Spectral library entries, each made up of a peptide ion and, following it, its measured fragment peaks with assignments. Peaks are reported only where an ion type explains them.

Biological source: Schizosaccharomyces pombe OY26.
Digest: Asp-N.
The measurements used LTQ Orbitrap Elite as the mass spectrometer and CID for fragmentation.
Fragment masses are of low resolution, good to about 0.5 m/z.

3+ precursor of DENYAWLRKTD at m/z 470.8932
245.08  73 (b(2)), 410.04  177 (y(6)^2)
426.84  134 (b(10)^3 or y(10)-H2O^3), 445.34  105 (y(7)^2)
584.10  999 (y(9)^2), 632.31  30 (y(5))
P(correct): 99%